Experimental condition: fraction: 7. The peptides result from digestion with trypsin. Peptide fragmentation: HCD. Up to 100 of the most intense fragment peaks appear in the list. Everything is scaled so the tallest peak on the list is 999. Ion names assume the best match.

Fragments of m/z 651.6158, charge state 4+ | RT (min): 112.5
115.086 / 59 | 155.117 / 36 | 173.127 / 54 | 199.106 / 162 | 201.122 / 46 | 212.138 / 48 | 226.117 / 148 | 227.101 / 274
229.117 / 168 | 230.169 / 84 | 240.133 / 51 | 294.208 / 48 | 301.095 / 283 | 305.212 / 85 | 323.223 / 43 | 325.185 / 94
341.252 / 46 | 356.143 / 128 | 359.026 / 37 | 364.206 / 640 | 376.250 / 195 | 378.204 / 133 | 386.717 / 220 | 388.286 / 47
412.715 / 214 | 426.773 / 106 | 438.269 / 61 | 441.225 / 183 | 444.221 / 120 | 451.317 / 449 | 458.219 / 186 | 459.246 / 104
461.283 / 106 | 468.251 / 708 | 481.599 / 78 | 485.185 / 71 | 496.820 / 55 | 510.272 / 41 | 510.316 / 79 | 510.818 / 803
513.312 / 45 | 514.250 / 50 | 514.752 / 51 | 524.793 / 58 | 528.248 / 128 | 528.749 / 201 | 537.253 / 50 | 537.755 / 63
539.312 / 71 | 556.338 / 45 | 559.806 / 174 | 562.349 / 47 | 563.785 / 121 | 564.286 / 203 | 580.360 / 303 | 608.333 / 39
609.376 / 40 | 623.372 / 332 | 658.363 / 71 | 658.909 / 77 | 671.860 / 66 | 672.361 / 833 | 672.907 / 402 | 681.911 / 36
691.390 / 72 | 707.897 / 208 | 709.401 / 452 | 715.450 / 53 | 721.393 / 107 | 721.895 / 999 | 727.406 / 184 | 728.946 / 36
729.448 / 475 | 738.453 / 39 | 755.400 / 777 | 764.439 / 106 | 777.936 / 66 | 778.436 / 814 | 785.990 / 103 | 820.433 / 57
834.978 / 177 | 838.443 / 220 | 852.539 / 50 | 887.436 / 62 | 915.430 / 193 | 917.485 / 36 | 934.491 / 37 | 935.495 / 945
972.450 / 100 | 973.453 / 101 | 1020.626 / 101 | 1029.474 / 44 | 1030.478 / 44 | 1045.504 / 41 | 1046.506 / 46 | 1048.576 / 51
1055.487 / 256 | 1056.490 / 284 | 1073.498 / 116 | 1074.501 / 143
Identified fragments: [(451.317, "y1+"), (580.360, "y2+"), (709.401, "y3+"), (838.443, "y4+"), (935.495, "y5+"), (468.251, "y5++"), (1048.576, "y6+"), (524.793, "y6++"), (852.539, "b2+"), (426.773, "b2++"), (510.272, "b3++"), (559.806, "b4++"), (608.333, "b5++"), (672.361, "b6++"), (721.895, "b7++"), (778.436, "b8++"), (834.978, "b9++"), (562.349, "y2-H2O+"), (691.390, "y3-H2O+"), (820.433, "y4-H2O+"), (917.485, "y5-H2O+"), (459.246, "y5-H2O++"), (461.283, "b3-H3PO4++"), (1020.626, "b4-H3PO4+"), (510.818, "b4-H3PO4++"), (623.372, "b6-H3PO4++"), (672.907, "b7-H3PO4++"), (729.448, "b8-H3PO4++"), (785.990, "b9-H3PO4++"), (199.106, "int PE-CO"), (226.117, "int PQ"), (227.101, "int PE"), (325.185, "int VPQ"), (356.143, "int PEE"), (438.269, "int PQVL"), (485.185, "int PEEE"), (305.212, "cleaved tag")]
Candidate: [TMTpro]-K[TMTpro]DS[Phospho]VPQVLLPEEEK[TMTpro] (0.99)
Modified residues: a TMTpro tag on the N-terminus, a TMTpro tag on K1, phosphorylation on S3 and a TMTpro tag on K14
Chemical formula: C95[13C]21H195N20[15N]6O37P
Matched intensity: 57%
Bond coverage: 12 of 13
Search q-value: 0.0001
Precursor neutral mass: 2602.434 Da
Order not fixed by the main ion series: K1-D2